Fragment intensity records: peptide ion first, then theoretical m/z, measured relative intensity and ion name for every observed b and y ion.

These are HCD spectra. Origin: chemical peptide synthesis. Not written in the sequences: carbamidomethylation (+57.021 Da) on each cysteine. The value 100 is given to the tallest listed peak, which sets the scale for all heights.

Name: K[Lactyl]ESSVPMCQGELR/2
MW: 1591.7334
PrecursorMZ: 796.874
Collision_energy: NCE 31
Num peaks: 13
175.119 42 y1
288.203 12 y2
330.166 100 b2
417.198 22 b3
417.246 2 y3
474.267 12 y4
504.230 10 b4
602.326 9 y5
603.298 1 b5
696.816 8 y12++
709.818 8 b12++
831.392 2 b7
1392.625 4 y12

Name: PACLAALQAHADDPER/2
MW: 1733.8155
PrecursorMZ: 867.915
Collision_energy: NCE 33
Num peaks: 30
169.097 9 b2
175.119 12 y1
329.128 44 b3
401.214 100 y3
442.212 17 b4
513.249 15 b5
516.241 21 y4
576.276 1 y10++
584.286 18 b6
631.268 4 y5
697.370 4 b7
702.305 10 y6
703.855 2 y13++
783.870 4 y14++
819.389 2 y15++
825.429 3 b8
839.364 16 y7
896.466 4 b9
910.401 21 y8
1033.525 3 b10
1038.460 22 y9
1104.562 3 b11
1151.544 23 y10
1219.589 5 b12
1222.581 30 y11
1293.618 26 y12
1334.616 10 b13
1406.702 10 y13
1560.711 1 b15
1566.733 3 y14

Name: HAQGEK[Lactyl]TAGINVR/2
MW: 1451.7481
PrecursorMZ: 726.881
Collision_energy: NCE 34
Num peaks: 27
175.119 14 y1
209.103 100 b2
274.187 3 y2
337.162 10 b3
388.230 8 y3
394.183 4 b4
465.772 1 y8++
476.728 1 b9++
501.314 3 y4
523.226 8 b5
558.336 13 y5
622.833 1 y11++
629.373 15 y6
658.352 2 y12++
723.342 6 b6
730.421 28 y7
824.390 2 b7
895.427 2 b8
930.537 28 y8
952.448 5 b9
1059.579 9 y9
1065.532 3 b10
1116.601 81 y10
1179.575 3 b11
1244.659 96 y11
1278.644 1 b12
1315.696 61 y12

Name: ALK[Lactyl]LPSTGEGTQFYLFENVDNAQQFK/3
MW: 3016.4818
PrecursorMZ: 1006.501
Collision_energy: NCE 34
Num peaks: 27
147.113 10 y1
185.128 6 b2
294.181 11 y2
385.245 100 b3
422.240 7 y3
498.329 16 b4
550.298 8 y4
595.381 1 b5
621.336 8 y5
701.864 1 b13++
735.378 14 y6
783.461 2 b7
850.405 26 y7
949.474 9 y8
969.525 3 b9
1026.547 1 b10
1063.517 19 y9
1089.510 1 y18++
1127.594 1 b11
1192.559 13 y10
1255.653 5 b12
1339.628 21 y11
1402.721 4 b13
1452.712 9 y12
1565.785 2 b14
1615.775 5 y13
1762.844 2 y14

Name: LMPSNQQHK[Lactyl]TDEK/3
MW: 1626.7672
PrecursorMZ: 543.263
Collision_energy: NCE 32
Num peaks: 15
147.113 12 y1
245.132 12 b2
276.155 28 y2
391.182 4 y3
415.206 3 y6++
429.217 4 b4
492.230 10 y4
568.779 2 b9++
600.286 9 y9++
643.802 26 y10++
692.329 100 y11++
757.849 2 y12++
799.377 1 b7
829.405 7 y6
1199.565 1 y9

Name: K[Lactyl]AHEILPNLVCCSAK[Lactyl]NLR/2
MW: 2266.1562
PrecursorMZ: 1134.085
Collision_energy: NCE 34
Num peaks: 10
175.119 16 y1
272.160 4 b2
288.203 4 y2
402.246 6 y3
409.219 57 b3
538.262 100 b4
651.346 75 b5
760.431 4 y6
764.430 44 b6
1406.688 7 y11

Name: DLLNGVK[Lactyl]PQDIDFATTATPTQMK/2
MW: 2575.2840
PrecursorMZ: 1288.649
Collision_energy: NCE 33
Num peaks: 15
147.113 19 y1
229.118 54 b2
507.260 16 y4
513.267 28 b5
604.312 100 y5
656.316 15 y12++
705.360 30 y6
776.397 16 y7
877.445 24 y8
978.492 18 y9
1049.530 18 y10
1196.598 17 y11
1311.625 24 y12
1424.709 15 y13
1764.847 28 y16

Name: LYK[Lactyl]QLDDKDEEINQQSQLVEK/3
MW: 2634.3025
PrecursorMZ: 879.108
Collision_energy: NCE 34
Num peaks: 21
147.113 60 y1
276.155 76 y2
277.155 32 b2
375.224 64 y3
477.271 100 b3
488.308 53 y4
616.366 15 y5
703.398 75 y6
718.413 14 b5
725.341 18 b11++
831.457 55 y7
959.516 41 y8
1015.997 17 y17++
1073.559 86 y9
1180.584 25 b19++
1186.643 24 y10
1191.589 14 b9
1320.632 17 b10
1444.728 34 y12
1449.674 43 b11
1559.755 13 y13

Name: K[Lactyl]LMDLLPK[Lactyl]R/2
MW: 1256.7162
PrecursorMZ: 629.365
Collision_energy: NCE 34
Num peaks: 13
175.119 18 y1
314.207 28 b2
375.235 3 y2
445.248 12 b3
472.288 45 y3
542.310 2 b8++
560.275 8 b4
585.372 21 y4
673.359 3 b5
698.456 38 y5
813.483 37 y6
944.523 100 y7
1057.607 24 y8

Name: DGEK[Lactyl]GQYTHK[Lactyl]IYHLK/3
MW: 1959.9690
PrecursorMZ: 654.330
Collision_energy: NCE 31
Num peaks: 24
147.113 32 y1
173.056 24 b2
260.197 28 y2
302.098 17 b3
344.151 1 b6++
397.256 34 y3
502.214 9 b4
505.793 12 y7++
556.317 5 y8++
560.319 32 y4
637.848 15 y9++
673.403 12 y5
701.878 20 y10++
730.388 100 y11++
830.446 41 y12++
850.358 1 b7
873.519 11 y6
894.968 1 y13++
923.478 5 y14++
951.405 3 b8
1010.578 9 y7
1111.626 8 y8
1274.689 3 y9
1401.664 3 b11

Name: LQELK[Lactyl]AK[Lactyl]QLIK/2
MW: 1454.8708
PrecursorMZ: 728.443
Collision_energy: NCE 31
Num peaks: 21
147.113 61 y1
242.150 100 b2
260.197 29 y2
371.193 89 b3
373.281 11 y3
478.277 1 b7++
484.277 21 b4
486.808 11 y7++
501.340 22 y4
543.350 5 y8++
655.390 3 b10++
671.901 2 y10++
684.393 11 b5
701.456 20 y5
755.430 3 b6
772.493 88 y6
955.546 4 b7
972.609 67 y7
1083.604 3 b8
1085.693 45 y8
1214.735 82 y9

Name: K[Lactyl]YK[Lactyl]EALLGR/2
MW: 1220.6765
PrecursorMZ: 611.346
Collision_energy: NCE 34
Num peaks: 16
175.119 9 y1
232.140 18 y2
345.224 13 y3
364.187 15 b2
429.756 3 y7++
458.309 12 y4
511.287 3 y8++
529.346 33 y5
564.303 18 b3
658.388 55 y6
693.345 3 b4
764.383 2 b5
858.504 100 y7
877.467 1 b6
990.551 1 b7
1021.568 50 y8

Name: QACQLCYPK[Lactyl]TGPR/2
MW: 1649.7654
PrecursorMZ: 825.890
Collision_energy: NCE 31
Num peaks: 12
175.119 38 y1
200.103 16 b2
329.193 15 y3
430.241 13 y4
630.357 5 y5
661.797 1 b10++
690.308 1 b11++
727.410 100 y6
890.473 55 y7
1221.539 1 b9
1291.646 1 y10
1451.677 1 y11